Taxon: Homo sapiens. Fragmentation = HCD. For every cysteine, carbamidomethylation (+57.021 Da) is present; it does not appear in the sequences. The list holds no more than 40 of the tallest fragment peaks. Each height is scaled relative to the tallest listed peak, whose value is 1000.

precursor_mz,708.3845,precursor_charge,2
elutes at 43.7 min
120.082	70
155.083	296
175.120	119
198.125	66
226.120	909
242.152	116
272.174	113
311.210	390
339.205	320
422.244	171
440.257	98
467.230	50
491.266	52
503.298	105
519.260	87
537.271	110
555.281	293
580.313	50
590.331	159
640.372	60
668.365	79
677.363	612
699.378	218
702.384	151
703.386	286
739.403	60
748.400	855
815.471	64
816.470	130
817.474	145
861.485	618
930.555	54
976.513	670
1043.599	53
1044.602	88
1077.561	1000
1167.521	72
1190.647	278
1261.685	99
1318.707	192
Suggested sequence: PGALTDLASSGSLAR
Est. probability: 99%
Chemical formula: C59H102N18O22; Mass error: +9.1 ppm; Matched intensity: 84%; Cleavages seen: 11 of 14; Taxon: Homo sapiens; Residues whose order the peaks leave open: G11-A14
Assignments: 155.083 = b2, 175.120 = y1, 198.125 = a3, 226.120 = b3, 242.152 = GAL internal, 311.210 = a4, 339.205 = b4, 422.244 = b5-H2O, 440.257 = b5, 503.298 = y5, 537.271 = b6-H2O, 555.281 = b6, 590.331 = y6, 640.372 = a7, 668.365 = b7, 677.363 = y7, 699.378 = prec-H2O^2, 739.403 = b8, 748.400 = y8, 861.485 = y9, 976.513 = y10, 1077.561 = y11, 1190.647 = y12, 1261.685 = y13, 1318.707 = y14